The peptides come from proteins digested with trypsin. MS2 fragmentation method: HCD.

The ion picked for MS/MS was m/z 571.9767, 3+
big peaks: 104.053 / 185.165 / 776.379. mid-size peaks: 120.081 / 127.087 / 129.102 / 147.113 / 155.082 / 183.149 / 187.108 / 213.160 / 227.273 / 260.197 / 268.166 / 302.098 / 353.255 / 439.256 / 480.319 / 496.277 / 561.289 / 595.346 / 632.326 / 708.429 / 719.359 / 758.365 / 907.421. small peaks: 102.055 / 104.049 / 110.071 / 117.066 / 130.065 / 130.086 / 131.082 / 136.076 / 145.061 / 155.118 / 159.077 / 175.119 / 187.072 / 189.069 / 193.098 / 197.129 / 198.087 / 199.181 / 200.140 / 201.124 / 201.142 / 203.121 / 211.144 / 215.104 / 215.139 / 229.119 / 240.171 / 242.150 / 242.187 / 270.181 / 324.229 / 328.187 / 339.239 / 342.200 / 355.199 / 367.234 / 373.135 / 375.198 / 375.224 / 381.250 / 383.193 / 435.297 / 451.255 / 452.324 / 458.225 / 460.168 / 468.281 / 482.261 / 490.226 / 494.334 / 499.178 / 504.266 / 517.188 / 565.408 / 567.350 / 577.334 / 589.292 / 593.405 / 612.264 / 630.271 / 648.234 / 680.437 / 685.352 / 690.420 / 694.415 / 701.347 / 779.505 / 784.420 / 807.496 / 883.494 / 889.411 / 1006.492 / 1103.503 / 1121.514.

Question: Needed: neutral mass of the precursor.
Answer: 1712.908 Da, calculated as (m/z − 1.00728) × 3.

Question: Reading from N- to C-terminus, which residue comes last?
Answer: Lysine [K].

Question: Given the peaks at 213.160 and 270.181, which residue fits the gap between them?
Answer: The distance between the peaks is 57.021, which fits the residue mass of glycine (G), 57.021.

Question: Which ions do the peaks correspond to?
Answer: 147.113: y1 +K | 260.197: y2 +L | 375.224: y3 +D | 504.266: y4 +E | 561.289: y5 +G | 632.326: y6 +A | 719.359: y7 +S | 776.379: y8 +G | 907.421: y9 +M | 1006.492: y10 +V | 1121.514: y11 +D | 213.160: b2 +LV | 270.181: b3 +G | 367.234: b4 +P | 480.319: b5 +L | 593.405: b6 +I | 708.429: b7 +D | 807.496: b8 +V | 129.102: y1-H2O | 130.086: y1-NH3 | 701.347: y7-H2O | 758.365: y8-H2O | 889.411: y9-H2O | 1103.503: y11-H2O | 690.420: b7-H2O | 185.165: a2 | 242.187: a3 | 339.239: a4 | 452.324: a5 | 565.408: a6 | 680.437: a7 | 779.505: a8 | 117.066: internal GS-CO | 127.087: internal GP-CO | 131.082: internal SA-CO | 145.061: internal GS | 155.082: internal GP | 159.077: internal SA | 183.149: internal PL-CO | 187.072: internal GE | 187.108: internal DV-CO | 189.069: internal MG | 201.124: internal ID-CO | 211.144: internal PL | 215.104: internal DV | 229.119: internal ID | 268.166: internal GPL | 302.098: internal GED | 324.229: internal PLI | 328.187: internal IDV | 342.200: internal LID | 373.135: internal AGED | 381.250: internal GPLI | 439.256: internal PLID | 102.055: immonium E | 104.053: immonium M

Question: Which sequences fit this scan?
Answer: LVGPLIDVMGSAGEDLK
Reliability: 99%
Other candidates: -

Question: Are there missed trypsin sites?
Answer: Missed sites: 0.

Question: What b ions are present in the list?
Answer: b2, b3, b4, b5, b6, b7 and b8.